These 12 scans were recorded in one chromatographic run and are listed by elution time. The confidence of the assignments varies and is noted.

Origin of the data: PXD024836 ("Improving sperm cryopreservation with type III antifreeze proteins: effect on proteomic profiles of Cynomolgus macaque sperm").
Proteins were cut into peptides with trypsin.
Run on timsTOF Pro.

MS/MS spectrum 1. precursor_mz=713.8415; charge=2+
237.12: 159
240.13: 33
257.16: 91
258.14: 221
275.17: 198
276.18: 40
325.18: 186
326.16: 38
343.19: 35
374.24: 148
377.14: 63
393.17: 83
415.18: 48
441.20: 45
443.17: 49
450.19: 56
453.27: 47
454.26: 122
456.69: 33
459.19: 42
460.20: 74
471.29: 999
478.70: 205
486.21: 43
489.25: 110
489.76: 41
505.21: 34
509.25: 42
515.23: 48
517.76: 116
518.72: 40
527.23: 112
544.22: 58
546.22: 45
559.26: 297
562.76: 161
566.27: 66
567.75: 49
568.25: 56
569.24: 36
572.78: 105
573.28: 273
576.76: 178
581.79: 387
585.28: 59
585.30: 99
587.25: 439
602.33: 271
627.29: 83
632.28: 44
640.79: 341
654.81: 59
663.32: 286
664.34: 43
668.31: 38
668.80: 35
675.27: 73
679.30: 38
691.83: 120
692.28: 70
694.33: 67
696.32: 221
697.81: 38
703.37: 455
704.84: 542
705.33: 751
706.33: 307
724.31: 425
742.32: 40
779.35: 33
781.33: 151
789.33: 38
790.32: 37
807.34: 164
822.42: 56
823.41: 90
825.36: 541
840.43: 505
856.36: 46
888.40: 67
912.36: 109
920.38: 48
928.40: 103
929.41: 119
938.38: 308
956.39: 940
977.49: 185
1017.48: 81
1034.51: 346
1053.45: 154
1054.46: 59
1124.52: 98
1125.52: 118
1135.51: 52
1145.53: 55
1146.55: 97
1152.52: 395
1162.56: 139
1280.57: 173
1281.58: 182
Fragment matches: 471.29 [y4], 956.39 [b8], 705.33 [precursor-17(2+)], 704.84 [precursor-18(2+)], 825.36 [b7], 840.43 [y7], 703.37 [y6], 587.25 [b5], 724.31 [b6], 1152.52 [b10], 581.79 [y10(2+)], 1034.51 [y9], 640.79 [b11(2+)], 938.38 [b8-18], 559.26 [a5], 663.32 [y11(2+)], 573.28 [y10-17(2+)], 602.33 [y5], 696.32 [a6], 258.14 [y2-17], 478.70 [b8(2+)], 275.17 [y2], 325.18 [internal PVQ], 977.49 [y8], 1281.58 [b11 13C], 576.76 [b10(2+)], 1280.57 [b11], 807.34 [b7-18], 237.12 [a2], 1053.45 [b9], 374.24 [y3], 1162.56 [y10], 454.26 [y4-17], 929.41 [a8 13C], 1125.52 [a10 13C], 517.76 [y9(2+)], 527.23 [b9(2+)], 489.25 [y8(2+)], 572.78 [y10-18(2+)], 928.40 [a8], 585.30 [y5-17], 1124.52 [a10], 257.16 [y2-18], 823.41 [y7-17], 393.17 [b3], 1017.48 [y9-17], 460.20 [internal QGHH], 654.81 [y11-17(2+)], 568.25 [b10-18(2+) 13C], 450.19 [b4], 822.42 [y7-18], 1145.53 [y10-17], 567.75 [b10-18(2+)], 453.27 [y4-18], 632.28 [b11-17(2+)], 569.24 [b5-18]
Sequence: TYQGHHTMPVQK
Conf.: high, 99%
Precursor error: -9.7 ppm; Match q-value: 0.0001

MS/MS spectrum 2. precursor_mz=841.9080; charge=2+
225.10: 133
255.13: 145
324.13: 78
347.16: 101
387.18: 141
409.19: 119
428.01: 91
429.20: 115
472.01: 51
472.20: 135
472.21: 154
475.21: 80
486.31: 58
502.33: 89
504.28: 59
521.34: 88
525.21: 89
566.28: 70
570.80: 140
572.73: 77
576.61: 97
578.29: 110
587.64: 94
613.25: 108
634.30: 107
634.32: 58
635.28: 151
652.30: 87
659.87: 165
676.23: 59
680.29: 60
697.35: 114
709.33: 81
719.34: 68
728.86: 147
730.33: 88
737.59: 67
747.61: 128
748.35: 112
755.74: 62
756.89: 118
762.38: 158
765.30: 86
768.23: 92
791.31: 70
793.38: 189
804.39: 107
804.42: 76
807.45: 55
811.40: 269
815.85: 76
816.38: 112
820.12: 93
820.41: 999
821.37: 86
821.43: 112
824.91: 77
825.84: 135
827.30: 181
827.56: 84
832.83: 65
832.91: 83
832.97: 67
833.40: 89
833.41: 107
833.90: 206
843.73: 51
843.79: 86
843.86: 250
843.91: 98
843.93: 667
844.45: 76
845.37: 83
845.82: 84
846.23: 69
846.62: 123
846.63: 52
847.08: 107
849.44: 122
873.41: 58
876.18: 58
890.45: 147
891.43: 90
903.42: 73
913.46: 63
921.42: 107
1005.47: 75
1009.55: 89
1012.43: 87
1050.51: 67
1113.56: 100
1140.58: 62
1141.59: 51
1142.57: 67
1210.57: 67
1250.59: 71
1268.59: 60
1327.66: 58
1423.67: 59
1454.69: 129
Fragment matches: 793.38 [b7], 762.38 [y6], 472.21 [b4], 890.45 [y7], 570.80 [y9(2+)], 1454.69 [y12], 833.41 [precursor-18(2+) 13C], 921.42 [b8], 833.40 [precursor-17(2+)], 832.91 [precursor-18(2+)], 903.42 [b8-18], 719.34 [y12-17(2+)], 1140.58 [y9], 680.29 [b6], 634.32 [y5], 873.41 [y7-17]
Sequence: EVQDAHIQQMAK(+43.01)NK
Conf.: very low, 35%
Runners-up: EVQDAHIQQMAKNK(+43.01), very low, 5%
The site of the modification is ambiguous.

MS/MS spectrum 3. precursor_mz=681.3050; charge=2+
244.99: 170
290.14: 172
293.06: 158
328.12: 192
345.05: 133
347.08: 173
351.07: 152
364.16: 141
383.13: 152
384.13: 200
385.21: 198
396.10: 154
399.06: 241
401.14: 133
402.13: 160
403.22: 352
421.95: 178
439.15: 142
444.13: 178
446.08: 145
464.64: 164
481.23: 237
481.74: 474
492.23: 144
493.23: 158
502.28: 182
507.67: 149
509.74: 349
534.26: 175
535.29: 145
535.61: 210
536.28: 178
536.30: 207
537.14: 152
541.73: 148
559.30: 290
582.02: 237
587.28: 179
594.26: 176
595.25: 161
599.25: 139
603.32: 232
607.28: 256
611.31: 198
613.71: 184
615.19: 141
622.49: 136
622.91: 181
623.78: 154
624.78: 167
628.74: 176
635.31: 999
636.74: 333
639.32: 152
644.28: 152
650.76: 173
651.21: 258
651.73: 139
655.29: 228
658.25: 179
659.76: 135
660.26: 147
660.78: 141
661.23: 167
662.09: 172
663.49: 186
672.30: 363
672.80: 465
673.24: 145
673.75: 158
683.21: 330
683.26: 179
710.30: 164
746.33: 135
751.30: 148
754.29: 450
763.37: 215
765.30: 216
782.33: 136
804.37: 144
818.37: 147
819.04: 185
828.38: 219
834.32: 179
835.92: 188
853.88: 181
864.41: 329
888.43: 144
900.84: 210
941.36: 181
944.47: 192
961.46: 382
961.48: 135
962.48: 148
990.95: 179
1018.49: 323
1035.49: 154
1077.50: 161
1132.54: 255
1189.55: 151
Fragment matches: 635.31 [y5], 672.80 [precursor-17(2+)], 961.46 [y8], 672.30 [precursor-18(2+)], 403.22 [y3], 509.74 [y9(2+)], 864.41 [y7], 1018.49 [y9], 481.23 [y8(2+)], 763.37 [y6], 385.21 [y3-18], 941.36 [b11-18], 534.26 [y4], 290.14 [y2], 383.13 [b6-18], 644.28 [y13-17(2+)], 1189.55 [y12], 746.33 [y6-17], 401.14 [b6]
Sequence: GDGGGGPTQTMLDR
Conf.: high, 99%
Precursor error: -6.4 ppm; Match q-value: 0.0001

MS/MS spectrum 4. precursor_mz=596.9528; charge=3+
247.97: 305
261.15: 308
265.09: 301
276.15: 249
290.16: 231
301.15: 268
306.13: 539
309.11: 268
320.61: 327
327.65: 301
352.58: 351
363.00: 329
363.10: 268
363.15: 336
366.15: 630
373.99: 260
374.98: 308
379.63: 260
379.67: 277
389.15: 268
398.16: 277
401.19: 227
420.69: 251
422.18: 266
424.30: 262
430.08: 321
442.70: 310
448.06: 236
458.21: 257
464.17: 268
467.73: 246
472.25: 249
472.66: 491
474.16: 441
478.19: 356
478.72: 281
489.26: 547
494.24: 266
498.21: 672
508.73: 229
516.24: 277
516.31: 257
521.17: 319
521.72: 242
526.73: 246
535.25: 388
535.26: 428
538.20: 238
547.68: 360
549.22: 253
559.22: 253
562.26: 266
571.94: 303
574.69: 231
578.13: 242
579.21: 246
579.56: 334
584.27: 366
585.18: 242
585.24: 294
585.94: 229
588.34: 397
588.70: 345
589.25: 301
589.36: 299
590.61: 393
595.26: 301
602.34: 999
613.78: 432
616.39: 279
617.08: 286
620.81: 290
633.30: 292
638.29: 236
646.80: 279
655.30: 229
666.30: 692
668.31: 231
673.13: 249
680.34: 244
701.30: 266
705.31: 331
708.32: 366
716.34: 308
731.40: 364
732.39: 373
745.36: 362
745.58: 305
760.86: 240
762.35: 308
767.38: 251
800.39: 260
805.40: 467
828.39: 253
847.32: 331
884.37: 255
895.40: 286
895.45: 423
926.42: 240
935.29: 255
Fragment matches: 602.34 [y5], 666.30 [b6], 489.26 [y4], 535.26 [b5], 708.32 [b12(2+)], 731.40 [y6], 261.15 [y2], 585.24 [b10-18(2+)], 895.40 [b8], 301.15 [b3], 800.39 [y13-17(2+)], 472.25 [y4-17]
Sequence: GDKPHMQTYEIDLNK
Conf.: fairly high, 85%
Precursor error: -8.2 ppm; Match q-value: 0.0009

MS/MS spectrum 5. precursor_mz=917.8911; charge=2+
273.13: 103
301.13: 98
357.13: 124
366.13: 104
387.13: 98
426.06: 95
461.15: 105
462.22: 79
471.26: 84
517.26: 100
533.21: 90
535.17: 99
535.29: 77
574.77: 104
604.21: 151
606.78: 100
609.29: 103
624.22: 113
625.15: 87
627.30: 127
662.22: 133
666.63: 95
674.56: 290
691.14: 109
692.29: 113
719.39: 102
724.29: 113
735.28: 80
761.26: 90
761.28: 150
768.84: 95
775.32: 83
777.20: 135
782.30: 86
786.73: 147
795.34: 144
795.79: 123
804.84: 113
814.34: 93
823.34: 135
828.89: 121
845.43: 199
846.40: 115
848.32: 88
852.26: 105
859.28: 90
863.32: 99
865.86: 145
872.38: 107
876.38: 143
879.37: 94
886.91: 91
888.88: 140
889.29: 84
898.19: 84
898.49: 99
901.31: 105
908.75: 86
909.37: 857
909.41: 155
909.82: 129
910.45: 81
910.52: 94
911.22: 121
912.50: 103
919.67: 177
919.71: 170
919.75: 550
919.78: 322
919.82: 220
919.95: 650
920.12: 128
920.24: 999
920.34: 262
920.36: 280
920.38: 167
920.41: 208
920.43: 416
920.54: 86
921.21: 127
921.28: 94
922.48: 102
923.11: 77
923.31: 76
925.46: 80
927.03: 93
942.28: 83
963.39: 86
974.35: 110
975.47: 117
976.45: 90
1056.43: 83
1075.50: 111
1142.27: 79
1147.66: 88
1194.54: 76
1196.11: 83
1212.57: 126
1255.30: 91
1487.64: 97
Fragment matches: 909.37 [precursor-17(2+)], 761.28 [b5], 624.22 [b4], 974.35 [b7-17], 461.15 [b3], 273.13 [a2], 517.26 [y5], 301.13 [b2], 1194.54 [y11-17]
Sequence: NWC(+57.02)YHTEAQQGLDGR
Conf.: very low, 25%

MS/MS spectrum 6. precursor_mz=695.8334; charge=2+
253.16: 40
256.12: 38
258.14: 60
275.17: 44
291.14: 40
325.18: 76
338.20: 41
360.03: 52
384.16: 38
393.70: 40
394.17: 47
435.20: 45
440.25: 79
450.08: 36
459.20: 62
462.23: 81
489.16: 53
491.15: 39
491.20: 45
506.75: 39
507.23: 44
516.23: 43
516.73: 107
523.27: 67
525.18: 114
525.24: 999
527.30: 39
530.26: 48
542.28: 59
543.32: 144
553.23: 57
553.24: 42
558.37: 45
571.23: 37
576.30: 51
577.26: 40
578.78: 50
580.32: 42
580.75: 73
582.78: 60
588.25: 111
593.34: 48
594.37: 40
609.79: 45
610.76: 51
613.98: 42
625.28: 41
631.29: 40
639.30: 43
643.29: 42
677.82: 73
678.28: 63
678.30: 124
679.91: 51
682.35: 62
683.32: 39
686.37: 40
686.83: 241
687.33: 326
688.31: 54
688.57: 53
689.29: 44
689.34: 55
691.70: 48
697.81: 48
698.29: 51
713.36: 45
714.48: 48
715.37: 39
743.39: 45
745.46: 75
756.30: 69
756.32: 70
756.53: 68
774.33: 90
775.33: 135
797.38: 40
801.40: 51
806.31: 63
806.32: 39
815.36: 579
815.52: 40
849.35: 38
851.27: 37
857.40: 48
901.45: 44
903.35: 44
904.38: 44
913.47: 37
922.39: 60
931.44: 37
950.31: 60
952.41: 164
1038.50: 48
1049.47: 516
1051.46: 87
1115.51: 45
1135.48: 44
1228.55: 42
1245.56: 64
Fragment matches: 525.24 [y8(2+)], 815.36 [y6], 1049.47 [y8], 687.33 [precursor-17(2+)], 686.83 [precursor-18(2+)], 952.41 [y7], 678.30 [y5], 588.25 [internal PHHSE], 516.73 [y8-17(2+)], 774.33 [internal PHHSEW], 462.23 [y3], 258.14 [y2-18], 576.30 [b5], 713.36 [b6], 1115.51 [b9], 516.23 [y8-18(2+)]
Sequence: EVIPHHSEWEK
Conf.: high, 99%
Precursor error: -11.1 ppm; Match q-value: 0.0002

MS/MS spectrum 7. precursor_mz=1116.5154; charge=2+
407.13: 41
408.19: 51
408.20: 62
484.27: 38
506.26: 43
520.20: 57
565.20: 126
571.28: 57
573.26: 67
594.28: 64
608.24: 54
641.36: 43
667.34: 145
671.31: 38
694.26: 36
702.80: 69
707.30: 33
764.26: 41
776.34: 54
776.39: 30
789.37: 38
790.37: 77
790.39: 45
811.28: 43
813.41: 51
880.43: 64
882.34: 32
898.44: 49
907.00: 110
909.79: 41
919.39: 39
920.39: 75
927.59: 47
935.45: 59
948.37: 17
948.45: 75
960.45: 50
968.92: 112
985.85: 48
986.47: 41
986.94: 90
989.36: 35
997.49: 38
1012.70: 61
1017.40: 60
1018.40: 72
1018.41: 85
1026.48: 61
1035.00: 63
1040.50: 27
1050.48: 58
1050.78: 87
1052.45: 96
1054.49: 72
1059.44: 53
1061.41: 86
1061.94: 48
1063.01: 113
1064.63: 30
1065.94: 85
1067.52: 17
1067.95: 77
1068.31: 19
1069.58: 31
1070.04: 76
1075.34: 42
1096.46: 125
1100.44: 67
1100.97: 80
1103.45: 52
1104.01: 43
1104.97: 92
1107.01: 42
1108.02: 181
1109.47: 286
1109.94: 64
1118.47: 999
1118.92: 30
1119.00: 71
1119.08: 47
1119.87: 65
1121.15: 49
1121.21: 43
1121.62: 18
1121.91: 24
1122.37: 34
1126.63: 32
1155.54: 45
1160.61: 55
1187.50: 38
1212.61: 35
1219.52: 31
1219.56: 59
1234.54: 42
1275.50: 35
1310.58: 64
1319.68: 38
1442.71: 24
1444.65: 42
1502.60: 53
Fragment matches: 790.37 [b16-17(2+)], 573.26 [b6], 880.43 [y16(2+)], 1050.48 [b20(2+)], 898.44 [b9], 506.26 [y4], 1107.01 [precursor-18(2+)], 1444.65 [y13-18], 1234.54 [y11], 986.47 [b19(2+)], 789.37 [y7], 997.49 [b10], 1212.61 [b12]
Sequence: YPPGGTPVEVSKDDPGEVM(+15.99)QL via the M+1 peak
Conf.: low, 45%

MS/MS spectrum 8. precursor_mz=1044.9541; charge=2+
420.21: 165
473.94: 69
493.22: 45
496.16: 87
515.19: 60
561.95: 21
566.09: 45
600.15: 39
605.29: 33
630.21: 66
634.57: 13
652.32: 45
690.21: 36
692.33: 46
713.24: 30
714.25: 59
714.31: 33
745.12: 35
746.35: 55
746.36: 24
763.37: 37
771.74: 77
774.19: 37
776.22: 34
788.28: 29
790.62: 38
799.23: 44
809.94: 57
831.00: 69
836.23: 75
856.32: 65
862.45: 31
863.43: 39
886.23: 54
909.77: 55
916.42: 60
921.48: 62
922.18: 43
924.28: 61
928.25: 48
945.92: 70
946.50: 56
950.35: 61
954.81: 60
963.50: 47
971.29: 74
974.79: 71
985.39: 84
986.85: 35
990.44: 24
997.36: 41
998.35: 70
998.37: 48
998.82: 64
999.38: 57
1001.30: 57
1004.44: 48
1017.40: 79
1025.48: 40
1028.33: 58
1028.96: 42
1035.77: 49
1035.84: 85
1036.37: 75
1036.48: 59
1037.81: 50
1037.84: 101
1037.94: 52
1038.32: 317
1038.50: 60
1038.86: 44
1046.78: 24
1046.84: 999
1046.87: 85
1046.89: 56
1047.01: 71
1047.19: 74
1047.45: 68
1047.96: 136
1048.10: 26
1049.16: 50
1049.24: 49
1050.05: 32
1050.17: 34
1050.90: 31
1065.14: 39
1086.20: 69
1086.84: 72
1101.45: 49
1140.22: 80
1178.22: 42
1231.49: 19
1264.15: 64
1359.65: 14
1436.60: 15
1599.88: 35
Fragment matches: 630.21 [b5], 515.19 [b4], 916.42 [y18(2+)], 714.25 [b6-17], 746.35 [y7-17], 692.33 [y6], 763.37 [y7], 605.29 [y5], 862.45 [y8], 713.24 [b6-18], 788.28 [b7]
Sequence: PC(+57.02)QEDTGPVDAGVASGQSWK
Conf.: medium, 65%

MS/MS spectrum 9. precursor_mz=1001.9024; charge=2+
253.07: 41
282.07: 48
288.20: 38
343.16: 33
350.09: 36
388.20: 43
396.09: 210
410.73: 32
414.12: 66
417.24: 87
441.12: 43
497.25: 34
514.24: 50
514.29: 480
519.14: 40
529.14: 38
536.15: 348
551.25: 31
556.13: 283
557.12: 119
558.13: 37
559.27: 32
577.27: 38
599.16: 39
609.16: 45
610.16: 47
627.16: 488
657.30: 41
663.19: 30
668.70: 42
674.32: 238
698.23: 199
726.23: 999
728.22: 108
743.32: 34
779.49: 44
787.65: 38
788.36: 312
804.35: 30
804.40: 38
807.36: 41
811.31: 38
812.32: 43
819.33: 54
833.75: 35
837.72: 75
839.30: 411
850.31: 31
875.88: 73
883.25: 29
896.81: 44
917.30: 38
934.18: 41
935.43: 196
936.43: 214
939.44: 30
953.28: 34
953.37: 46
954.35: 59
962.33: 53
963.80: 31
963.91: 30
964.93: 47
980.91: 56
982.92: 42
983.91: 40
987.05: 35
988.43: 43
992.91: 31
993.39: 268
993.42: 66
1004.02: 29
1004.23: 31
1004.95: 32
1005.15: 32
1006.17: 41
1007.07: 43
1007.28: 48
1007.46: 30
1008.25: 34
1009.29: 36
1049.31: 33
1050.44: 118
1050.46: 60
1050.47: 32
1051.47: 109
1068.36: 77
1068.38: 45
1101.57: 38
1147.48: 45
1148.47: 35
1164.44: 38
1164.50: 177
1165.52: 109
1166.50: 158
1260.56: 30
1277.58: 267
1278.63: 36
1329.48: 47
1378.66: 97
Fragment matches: 726.23 [b6], 627.16 [b5], 514.29 [y4], 839.30 [b7], 788.36 [y6], 556.13 [b4], 993.39 [precursor-17(2+)], 1277.58 [y10], 674.32 [y5], 936.43 [y7 13C], 396.09 [b3], 698.23 [a6], 935.43 [y7], 1164.50 [y9], 417.24 [y3], 993.42 [precursor-18(2+) 13C], 1329.48 [b11], 953.37 [b8], 609.16 [b5-18], 1068.38 [b9], 1147.48 [y9-17], 657.30 [y5-17], 599.16 [a5], 288.20 [y2], 811.31 [a7], 343.16 [internal IND], 1050.47 [y8], 992.91 [precursor-18(2+)], 804.35 [y13(2+)], 1260.56 [y10-17]
Sequence: C(+39.99)HDC(+57.02)AVINDFNC(+57.02)PEIR
Conf.: medium, 70%

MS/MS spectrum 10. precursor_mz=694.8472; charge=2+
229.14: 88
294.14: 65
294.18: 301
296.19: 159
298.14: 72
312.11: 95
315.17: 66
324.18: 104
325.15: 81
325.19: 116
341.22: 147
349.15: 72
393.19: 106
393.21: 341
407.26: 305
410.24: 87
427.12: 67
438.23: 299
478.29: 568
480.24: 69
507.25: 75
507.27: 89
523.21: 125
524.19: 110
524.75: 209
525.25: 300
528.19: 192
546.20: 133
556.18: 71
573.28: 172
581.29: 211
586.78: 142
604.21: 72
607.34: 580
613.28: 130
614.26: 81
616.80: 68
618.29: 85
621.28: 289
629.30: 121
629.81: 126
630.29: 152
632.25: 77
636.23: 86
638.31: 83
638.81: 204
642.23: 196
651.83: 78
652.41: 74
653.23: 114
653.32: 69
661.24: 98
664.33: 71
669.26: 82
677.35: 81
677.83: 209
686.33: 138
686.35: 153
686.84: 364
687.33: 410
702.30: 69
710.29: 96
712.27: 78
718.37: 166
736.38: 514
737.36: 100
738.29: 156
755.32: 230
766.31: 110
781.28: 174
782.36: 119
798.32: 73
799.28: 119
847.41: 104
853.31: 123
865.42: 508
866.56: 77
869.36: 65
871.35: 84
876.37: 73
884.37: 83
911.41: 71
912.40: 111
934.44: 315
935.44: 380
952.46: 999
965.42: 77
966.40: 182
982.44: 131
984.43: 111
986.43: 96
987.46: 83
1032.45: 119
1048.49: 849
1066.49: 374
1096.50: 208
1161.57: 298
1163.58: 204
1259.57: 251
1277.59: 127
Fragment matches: 1048.49 [y9], 607.34 [y5], 478.29 [y4], 736.38 [y6], 865.42 [y7], 934.44 [y8], 407.26 [y3], 294.18 [y2], 438.23 [b4-17], 1161.57 [y10], 581.29 [y10(2+)], 524.75 [y9(2+)], 718.37 [y6-18], 341.22 [b3], 686.33 [precursor-17(2+)], 982.44 [b9], 629.30 [y11-18(2+)], 782.36 [b7], 324.18 [b3-17], 847.41 [y7-18], 638.31 [y11(2+)], 965.42 [b9-17], 507.25 [b5-17], 911.41 [b8], 653.32 [b6]
Sequence: INLNS(-18.01)EEEALFK
Conf.: medium, 80%

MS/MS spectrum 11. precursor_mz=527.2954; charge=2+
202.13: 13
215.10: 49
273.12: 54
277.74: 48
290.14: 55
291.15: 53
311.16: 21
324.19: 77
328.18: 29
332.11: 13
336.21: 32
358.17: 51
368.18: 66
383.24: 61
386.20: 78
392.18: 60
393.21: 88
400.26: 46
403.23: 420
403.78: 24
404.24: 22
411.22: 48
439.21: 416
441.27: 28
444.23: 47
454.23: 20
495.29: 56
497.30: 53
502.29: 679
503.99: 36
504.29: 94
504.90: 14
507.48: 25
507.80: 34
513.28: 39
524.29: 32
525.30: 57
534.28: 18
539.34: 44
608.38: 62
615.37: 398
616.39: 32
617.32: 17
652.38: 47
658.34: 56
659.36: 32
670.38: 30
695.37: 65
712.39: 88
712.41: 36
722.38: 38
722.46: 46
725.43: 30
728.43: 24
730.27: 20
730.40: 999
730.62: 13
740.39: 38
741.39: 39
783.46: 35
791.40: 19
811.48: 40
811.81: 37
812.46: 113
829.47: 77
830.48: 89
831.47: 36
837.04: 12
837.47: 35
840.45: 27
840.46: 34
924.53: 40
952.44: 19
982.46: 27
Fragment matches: no assignments
Sequence: no reliable match

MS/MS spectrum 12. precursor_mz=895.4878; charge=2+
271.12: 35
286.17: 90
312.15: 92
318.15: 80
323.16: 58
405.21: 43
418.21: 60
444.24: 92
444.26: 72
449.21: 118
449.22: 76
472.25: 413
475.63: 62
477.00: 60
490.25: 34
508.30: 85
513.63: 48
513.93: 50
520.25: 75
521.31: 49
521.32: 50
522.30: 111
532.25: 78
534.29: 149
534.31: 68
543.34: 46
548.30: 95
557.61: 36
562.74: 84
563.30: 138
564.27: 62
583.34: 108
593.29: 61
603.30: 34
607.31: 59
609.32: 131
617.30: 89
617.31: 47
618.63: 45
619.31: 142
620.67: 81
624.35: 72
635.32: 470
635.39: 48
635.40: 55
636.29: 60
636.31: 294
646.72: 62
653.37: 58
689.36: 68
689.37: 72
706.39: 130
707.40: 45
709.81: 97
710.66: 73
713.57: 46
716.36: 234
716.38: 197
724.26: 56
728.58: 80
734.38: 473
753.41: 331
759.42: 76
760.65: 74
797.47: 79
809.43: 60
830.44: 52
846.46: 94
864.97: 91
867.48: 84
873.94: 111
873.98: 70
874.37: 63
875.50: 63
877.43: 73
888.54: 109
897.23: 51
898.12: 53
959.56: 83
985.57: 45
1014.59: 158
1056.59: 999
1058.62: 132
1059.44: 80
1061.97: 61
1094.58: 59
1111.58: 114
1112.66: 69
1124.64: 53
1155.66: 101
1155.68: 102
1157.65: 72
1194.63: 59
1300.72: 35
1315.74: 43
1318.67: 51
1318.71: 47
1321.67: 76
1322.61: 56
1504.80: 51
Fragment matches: 1056.59 [y9], 734.38 [b6], 635.32 [b5], 472.25 [b4], 716.38 [b6-18], 706.39 [b12-18(2+)], 449.21 [internal WYV], 1155.68 [y10], 846.46 [y7], 286.17 [b3], 959.56 [y8], 759.42 [y6], 444.26 [a4], 809.43 [y13(2+)], 1504.80 [y12], 1318.71 [y11], 617.31 [b5-18], 1315.74 [b11], 1300.72 [y11-18]
Sequence: ATLWYVPLSLK(+43.01)NVDK
Conf.: fairly high, 85%
Precursor error: -9.1 ppm; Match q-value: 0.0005